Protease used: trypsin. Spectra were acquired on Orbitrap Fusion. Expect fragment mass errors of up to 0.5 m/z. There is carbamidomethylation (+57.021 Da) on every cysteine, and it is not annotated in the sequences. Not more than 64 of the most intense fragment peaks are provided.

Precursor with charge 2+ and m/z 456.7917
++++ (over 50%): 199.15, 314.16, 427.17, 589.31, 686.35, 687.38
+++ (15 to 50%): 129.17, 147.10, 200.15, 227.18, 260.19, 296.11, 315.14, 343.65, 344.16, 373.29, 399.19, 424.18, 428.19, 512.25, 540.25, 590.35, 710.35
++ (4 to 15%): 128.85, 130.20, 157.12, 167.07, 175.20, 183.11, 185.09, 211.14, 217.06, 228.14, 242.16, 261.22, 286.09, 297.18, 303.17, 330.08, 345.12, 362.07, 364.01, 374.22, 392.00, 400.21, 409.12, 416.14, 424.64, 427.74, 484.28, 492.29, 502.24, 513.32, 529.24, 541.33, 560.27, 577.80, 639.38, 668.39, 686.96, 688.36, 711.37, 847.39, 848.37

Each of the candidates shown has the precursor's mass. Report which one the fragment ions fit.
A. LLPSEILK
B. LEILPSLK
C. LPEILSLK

A
Match counts for b and y ions: 10 for A, 3 for B and 4 for C.

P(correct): 99%
Peak labels: 147.10 (y1) | 260.19 (y2) | 373.29 (y3) | 502.24 (y4) | 589.31 (y5) | 686.35 (y6) | 343.65 (y6^2) | 227.18 (b2) | 540.25 (b5) | 129.17 (y1-18) | 242.16 (y2-18) | 484.28 (y4-18) | 668.39 (y6-18) | 199.15 (a2) | 296.11 (a3) | 541.33 (b5 iso1) | 590.35 (y5 iso1)